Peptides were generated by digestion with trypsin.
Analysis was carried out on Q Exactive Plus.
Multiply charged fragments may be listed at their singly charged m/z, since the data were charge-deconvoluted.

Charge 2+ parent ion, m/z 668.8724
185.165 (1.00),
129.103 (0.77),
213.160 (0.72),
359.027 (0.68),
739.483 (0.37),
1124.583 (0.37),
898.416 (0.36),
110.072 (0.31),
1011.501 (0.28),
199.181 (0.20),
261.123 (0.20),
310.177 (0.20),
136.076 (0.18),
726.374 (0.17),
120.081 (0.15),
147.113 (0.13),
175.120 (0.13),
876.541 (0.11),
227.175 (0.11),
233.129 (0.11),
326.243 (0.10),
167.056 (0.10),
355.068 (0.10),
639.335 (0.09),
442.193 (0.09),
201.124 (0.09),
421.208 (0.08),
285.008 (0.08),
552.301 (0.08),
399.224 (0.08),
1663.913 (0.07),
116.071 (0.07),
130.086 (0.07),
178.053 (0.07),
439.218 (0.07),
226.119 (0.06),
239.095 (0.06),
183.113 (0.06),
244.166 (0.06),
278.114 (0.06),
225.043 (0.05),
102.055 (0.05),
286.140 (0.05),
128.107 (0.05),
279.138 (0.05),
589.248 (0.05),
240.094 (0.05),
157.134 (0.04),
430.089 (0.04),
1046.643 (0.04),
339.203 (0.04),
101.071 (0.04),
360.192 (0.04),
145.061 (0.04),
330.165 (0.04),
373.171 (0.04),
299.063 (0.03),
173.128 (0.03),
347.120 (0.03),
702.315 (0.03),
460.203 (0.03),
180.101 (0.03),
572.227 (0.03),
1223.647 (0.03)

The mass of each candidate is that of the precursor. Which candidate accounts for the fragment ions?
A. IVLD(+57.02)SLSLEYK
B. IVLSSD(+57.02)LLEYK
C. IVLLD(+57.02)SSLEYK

Answer: C (IVLLD(+57.02)SSLEYK). Match counts for b and y ions: 10 for A, 9 for B and 12 for C.

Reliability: high, 90%
Ion assignments:
m/z 185.165: a2
m/z 129.103: y1-H2O
m/z 213.160: b2
m/z 1124.583: y9
m/z 898.416: y7
m/z 1011.501: y8
m/z 199.181: internal-LL-CO
m/z 310.177: y2
m/z 136.076: imm(Y)
m/z 726.374: y6
m/z 147.113: y1
m/z 227.175: internal-LL
m/z 326.243: b3
m/z 639.335: y5
m/z 201.124: internal-SL
m/z 421.208: y3-H2O
m/z 552.301: y4
m/z 399.224: internal-LLD(+57.02)
m/z 130.086: y1-NH3
m/z 439.218: y3
m/z 183.113: internal-SL-H2O
m/z 102.055: imm(E)
m/z 286.140: internal-LD(+57.02)
m/z 330.165: internal-SLE
m/z 373.171: internal-LD(+57.02)S
m/z 173.128: internal-SL-CO
m/z 347.120: internal-D(+57.02)SS
m/z 460.203: internal-LD(+57.02)SS
m/z 1223.647: y10